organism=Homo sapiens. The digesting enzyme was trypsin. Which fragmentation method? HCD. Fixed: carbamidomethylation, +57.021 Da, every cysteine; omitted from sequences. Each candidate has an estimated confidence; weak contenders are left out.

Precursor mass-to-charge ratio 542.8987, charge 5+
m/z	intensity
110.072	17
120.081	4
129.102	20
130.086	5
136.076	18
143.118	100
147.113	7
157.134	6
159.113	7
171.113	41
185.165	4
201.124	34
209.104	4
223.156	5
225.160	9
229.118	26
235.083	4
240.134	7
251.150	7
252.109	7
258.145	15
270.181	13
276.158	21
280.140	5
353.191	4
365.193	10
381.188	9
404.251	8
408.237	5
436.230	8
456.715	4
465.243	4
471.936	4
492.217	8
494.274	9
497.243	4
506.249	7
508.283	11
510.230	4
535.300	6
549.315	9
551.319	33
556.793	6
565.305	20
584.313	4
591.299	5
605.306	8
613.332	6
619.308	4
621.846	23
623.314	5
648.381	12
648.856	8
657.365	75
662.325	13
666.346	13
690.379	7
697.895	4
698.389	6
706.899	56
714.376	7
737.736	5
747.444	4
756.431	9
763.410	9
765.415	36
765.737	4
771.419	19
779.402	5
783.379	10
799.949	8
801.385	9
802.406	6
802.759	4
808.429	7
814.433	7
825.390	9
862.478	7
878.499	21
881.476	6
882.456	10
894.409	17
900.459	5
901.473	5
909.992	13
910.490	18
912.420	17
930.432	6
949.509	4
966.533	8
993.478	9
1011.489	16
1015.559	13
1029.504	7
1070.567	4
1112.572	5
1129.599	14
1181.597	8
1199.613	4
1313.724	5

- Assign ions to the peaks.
  y1 +K = 147.113 | y2 +E = 276.158 | y3 +K = 404.251 | y4 +F = 551.319 | y5 +D = 666.346 | y6 +V = 765.415 | y7 +I = 878.499 | y8 +H = 1015.559 | y8^2+ = 508.283 | y9 +N = 1129.599 | y9^2+ = 565.305 | y10^2+ +I = 621.846 | y11 +A = 1313.724 | y11^2+ = 657.365 | y12^2+ +V = 706.899 | y13^2+ +V = 756.431 | y14^2+ +S = 799.949 | y15^2+ +Y = 881.476 | y16^2+ +G = 909.992 | y17^2+ +L = 966.533 | y18^3+ +H = 690.379 | y20^3+ +AA = 737.736 | y21^3+ +T = 771.419 | y22^3+ +E = 814.433 | b2 +GL = 171.113 | b3 +V = 270.181 | b8 = 779.402 | b10 +LG = 949.509 | b11 +Y = 1112.572 | b11^2+ = 556.793 | b12 +S = 1199.613 | y1-H2O = 129.102 | y1-NH3 = 130.086 | y2-H2O = 258.145 | y10-NH3^2+ = 613.332 | y11-NH3^2+ = 648.856 | y12-H2O^2+ = 697.895 | y12-NH3^2+ = 698.389 | y16-NH3^2+ = 901.473 | b12-H2O = 1181.597 | b12-H2O^2+ = 591.299 | a2 = 143.118 | int. VE-CO = 201.124 | int. AH = 209.104 | int. HL-CO = 223.156 | int. VE = 229.118 | int. HL = 251.150 | int. NH = 252.109 | int. AAH = 280.140 | int. INH = 365.193 | int. TAAH = 381.188 | int. AINH = 436.230 | int. HIVD = 465.243 | immonium H = 110.072 | immonium F = 120.081 | immonium Y = 136.076 | y16^2+ isotope = 910.490

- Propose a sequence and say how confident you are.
  #1 GLVETAAHLGYSVVAINHIVDFKEK: 0.99

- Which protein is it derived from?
  Ribonuclease P protein subunit p30 (RPP30, P78346), residues 20 to 44.

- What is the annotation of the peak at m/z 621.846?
  The annotation at m/z 621.846 is y10^2+, which stands for the last 10 residues (INHIVDFKEK), charge 2+.